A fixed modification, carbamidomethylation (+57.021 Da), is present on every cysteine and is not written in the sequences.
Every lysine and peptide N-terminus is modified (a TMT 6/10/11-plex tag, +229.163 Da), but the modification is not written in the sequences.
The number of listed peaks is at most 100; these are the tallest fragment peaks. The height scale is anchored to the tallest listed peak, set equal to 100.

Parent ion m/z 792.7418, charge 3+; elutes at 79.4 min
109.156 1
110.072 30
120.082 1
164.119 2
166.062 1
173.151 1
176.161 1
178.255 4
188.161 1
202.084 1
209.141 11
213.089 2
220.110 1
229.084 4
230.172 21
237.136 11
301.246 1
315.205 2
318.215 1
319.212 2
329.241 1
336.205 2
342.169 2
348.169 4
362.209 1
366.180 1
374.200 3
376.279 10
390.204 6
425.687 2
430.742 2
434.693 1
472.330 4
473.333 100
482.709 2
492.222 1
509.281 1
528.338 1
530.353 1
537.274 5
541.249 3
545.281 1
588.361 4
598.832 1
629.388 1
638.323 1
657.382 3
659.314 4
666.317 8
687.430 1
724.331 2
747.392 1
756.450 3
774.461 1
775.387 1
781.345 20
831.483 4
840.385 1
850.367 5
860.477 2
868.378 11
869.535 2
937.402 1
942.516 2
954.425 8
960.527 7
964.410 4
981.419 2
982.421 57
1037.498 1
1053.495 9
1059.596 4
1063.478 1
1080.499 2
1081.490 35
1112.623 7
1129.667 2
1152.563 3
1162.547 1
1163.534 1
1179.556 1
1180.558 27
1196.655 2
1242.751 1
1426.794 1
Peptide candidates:
1. CFEDSNVVHVEGSVDPK	99%
Chemical formula: C97[13C]8H164N24[15N]2O34S | Theoretical neutral mass: 2375.1833 Da | Precursor error: +8.5 ppm | Share of listed intensity explained: 85% | Bond coverage: 16 of 16 | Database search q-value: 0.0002 | From protein: Ribosome-binding ATPase YchF (ychF, B8G0J5) | Residues: 106-122 | Species: Desulfitobacterium hafniense | Observed mass: 2375.204 Da
Fragment annotation: 110.072 imm. H, 120.082 imm. F, 202.084 internal-SN, 209.141 internal-VH-CO, 213.089 internal-DP, 230.172 tag ion, 237.136 internal-VH, 336.205 internal-VVH, 348.169 internal-HVE-H2O, 362.209 a1, 366.180 internal-HVE, 376.279 y1, 390.204 b1, 473.333 y2, 509.281 a2, 537.274 b2, 588.361 y3, 598.832 y9^2, 638.323 a3, 659.314 b9^2, 666.317 b3, 687.430 y4, 756.450 y5-H2O, 774.461 y5, 781.345 b4, 831.483 y6, 840.385 a5, 850.367 b5-H2O, 868.378 b5, 942.516 y7-H2O, 954.425 a6, 960.527 y7, 964.410 b6-H2O, 982.421 b6, 1053.495 a7, 1059.596 y8, 1063.478 b7-H2O, 1081.490 b7, 1152.563 a8, 1162.547 b8-H2O, 1163.534 b8-NH3, 1180.558 b8, 1196.655 y9

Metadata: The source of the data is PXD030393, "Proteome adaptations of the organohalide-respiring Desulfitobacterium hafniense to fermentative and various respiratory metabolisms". Material from Desulfitobacterium hafniense DCB-2 was analysed. Conditions of this sample: strain: DCB-2; material: cells; extract: OFF-Gel peptide fraction; fraction: 01. The peptides result from digestion with trypsin. Instrument used: Orbitrap Fusion Lumos. Fragmentation used: HCD.